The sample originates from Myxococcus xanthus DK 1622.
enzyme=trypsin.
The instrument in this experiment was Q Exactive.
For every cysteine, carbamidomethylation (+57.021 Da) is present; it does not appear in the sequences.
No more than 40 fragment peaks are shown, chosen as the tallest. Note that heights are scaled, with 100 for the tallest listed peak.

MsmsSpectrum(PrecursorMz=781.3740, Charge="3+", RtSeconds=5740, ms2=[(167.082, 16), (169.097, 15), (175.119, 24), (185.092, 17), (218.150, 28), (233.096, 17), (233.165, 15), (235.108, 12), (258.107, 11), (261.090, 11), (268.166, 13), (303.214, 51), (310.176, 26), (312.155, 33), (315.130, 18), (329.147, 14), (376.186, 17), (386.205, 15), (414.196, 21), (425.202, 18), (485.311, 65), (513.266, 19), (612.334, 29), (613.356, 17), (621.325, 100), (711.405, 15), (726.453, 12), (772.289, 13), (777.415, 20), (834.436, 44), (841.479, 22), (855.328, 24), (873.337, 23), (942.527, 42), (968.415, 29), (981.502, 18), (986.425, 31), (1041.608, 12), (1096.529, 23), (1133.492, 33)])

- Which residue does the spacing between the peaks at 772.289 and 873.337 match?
  The step is 101.048; threonine (T) has residue mass 101.048 and matches it.

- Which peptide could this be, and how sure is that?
  #1 MDTHDTATLFLDFGGVPVDYK | very strong, 99%

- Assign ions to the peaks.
  310.176 -> y2 | 312.155 -> internal PVD | 376.186 -> internal FLD | 425.202 -> y3 | 621.325 -> y5 | 772.289 -> b7 | 777.415 -> y7 | 834.436 -> y8 | 855.328 -> b8-H2O | 873.337 -> b8 | 968.415 -> b9-H2O | 981.502 -> y9 | 986.425 -> b9 | 1096.529 -> y10 | 1133.492 -> b10
Apparently also in the isolation window: AGADVVVVLADECVTDLQPAVAK, charge 3, m/z 780.75; its peaks: 218.150 -> y2 | 315.130 -> b4 | 414.196 -> b5 | 485.311 -> y5 | 513.266 -> b6 | 612.334 -> b7 | 711.405 -> b8 | 726.453 -> y7 | 841.479 -> y8 | 942.527 -> y9